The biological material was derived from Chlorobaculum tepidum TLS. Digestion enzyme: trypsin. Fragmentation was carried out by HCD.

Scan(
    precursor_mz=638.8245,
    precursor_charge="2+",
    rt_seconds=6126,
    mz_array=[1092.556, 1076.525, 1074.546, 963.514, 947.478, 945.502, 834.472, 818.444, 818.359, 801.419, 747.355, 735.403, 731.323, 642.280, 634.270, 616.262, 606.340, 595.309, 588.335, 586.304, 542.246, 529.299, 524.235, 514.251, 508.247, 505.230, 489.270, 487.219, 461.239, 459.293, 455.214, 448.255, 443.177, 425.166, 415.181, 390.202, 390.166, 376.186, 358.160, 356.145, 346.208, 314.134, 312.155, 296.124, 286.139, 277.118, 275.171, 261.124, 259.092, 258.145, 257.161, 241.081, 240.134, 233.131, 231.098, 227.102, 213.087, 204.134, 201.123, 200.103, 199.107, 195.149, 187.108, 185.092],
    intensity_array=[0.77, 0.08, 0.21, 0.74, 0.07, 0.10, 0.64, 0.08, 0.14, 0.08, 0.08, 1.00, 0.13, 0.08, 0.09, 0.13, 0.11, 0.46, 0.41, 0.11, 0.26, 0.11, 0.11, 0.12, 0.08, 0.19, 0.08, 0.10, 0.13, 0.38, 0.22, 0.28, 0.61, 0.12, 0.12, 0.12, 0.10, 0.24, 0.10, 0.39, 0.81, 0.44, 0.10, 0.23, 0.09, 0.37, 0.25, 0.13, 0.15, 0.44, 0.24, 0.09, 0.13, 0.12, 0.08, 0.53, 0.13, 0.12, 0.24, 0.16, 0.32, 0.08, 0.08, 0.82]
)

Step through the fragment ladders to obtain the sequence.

At charge 2+, a precursor m/z of 638.8245 gives a neutral mass of 1275.634 Da.

Here is the y series, read from the C-terminus and starting from water plus a proton (19.018):
y2 275.171: +256.153 = a gap (could be K + Q, in either order)
y3 346.208: +71.037 = A
y4 459.293: +113.085 = L/I
y5 588.335: +129.042 = E
y6 735.403: +147.068 = F
y7 834.472: +99.069 = V
y8 963.514: +129.042 = E
y9 1092.556: +129.042 = E
From the last y ion to the whole peptide (MH+): 184.09 = a gap (could be P + S, in either order)

b ions in order from the N-terminus, measured from a proton (1.007):
b2 185.092: +184.085 = a gap (could be P + S, in either order)
b3 314.134: +129.042 = E
b4 443.177: +129.043 = E
b5 542.246: +99.069 = V
b7 818.359: +276.113 = a gap (could be E + F, in either order)

Together the steps give (184.085 Da)EEVFELA(256.153 Da), with each open stretch written as its mass. L stands for leucine or isoleucine, which have the same mass.

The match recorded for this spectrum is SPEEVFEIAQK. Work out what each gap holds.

Gap 184.085 -> SP (184.085)
Gap 256.153 -> QK (256.154)
Peptide mass: 1275.635 Da (calculated).

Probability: 0.99
Labelled peaks: 275.17 = y2, 346.21 = y3, 459.29 = y4, 588.34 = y5, 735.40 = y6, 834.47 = y7, 963.51 = y8, 1092.56 = y9, 595.31 = y10(2+), 185.09 = b2, 314.13 = b3, 443.18 = b4, 542.25 = b5, 818.36 = b7, 257.16 = y2-H2O, 258.15 = y2-NH3, 945.50 = y8-H2O, 1074.55 = y9-H2O, 586.30 = y10-H2O(2+), 296.12 = b3-H2O, 425.17 = b4-H2O, 524.24 = b5-H2O, 286.14 = a3, 415.18 = a4, 514.25 = a5, 199.11 = internal PE-CO, 200.10 = internal AQ, 227.10 = internal PE, 231.10 = internal EE-CO, 241.08 = internal EE-H2O, 259.09 = internal EE, 277.12 = internal FE, 356.15 = internal PEE, 358.16 = internal EEV, 376.19 = internal EVF, 390.20 = internal FEI, 455.21 = internal PEEV, 461.24 = internal FEIA, 489.27 = internal VFEI, 505.23 = internal EEVF, 731.32 = internal PEEVFE